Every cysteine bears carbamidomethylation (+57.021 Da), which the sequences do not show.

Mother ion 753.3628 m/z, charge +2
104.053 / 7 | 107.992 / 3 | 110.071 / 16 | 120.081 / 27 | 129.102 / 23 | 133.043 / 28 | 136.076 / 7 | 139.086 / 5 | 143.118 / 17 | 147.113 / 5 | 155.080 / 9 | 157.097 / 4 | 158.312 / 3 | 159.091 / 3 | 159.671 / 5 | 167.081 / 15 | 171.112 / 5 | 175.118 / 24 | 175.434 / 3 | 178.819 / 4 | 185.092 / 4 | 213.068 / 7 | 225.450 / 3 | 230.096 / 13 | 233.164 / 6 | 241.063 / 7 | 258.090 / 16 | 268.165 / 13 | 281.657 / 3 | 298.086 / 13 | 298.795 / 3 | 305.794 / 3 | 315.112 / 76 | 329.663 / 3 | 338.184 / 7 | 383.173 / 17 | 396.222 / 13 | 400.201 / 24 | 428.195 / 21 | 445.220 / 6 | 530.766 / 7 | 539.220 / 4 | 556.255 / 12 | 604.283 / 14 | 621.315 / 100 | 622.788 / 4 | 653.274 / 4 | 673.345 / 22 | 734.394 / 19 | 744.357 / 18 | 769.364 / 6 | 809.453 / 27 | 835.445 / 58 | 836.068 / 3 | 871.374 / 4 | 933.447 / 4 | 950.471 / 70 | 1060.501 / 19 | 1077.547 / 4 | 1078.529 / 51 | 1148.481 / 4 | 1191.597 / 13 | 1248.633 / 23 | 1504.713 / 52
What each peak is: {"a1": 133.043, "imm(Y)": 136.076, "int. GL-CO": 143.118, "int. PG": 155.080, "imm(W)": 159.091, "int. GL": 171.112, "y1": 175.118, "a2": 230.096, "b2": 258.090, "int. PGL": 268.165, "b3": 315.112, "y2": 338.184, "int. PGLQ": 396.222, "a4": 400.201, "b4": 428.195, "y8-H2O²⁺": 530.766, "b5": 556.255, "y4-NH3": 604.283, "y4": 621.315, "b6-H2O": 653.274, "y11²⁺": 673.345, "y5": 734.394, "precursor-H2O²⁺": 744.357, "y6": 835.445, "y7-NH3": 933.447, "y7": 950.471, "y8": 1078.529, "y10": 1248.633}
Proposed peptide: CPGLQN(+0.98)TIPWYR
Match confidence: 0.99
Could also be: none found
Modified residues: deamidation on N6
Monoisotopic mass: 1504.7133 Da
Error: -1.5 ppm
Cleavages seen: 10 of 11
Protein match: IgGFc-binding protein (FCGBP, Q9Y6R7)
Taxon: Homo sapiens
Residues the ladder does not order: P9-W10

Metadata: Sample origin: Homo sapiens. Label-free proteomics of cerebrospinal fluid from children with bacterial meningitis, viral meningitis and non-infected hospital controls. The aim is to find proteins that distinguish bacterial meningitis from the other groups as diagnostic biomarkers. Sample conditions: material: cerebrospinal fluid. The peptides result from digestion with trypsin. Instrument: Q Exactive. Fragment peaks have been charge-reduced to 1+ wherever their charge could be determined.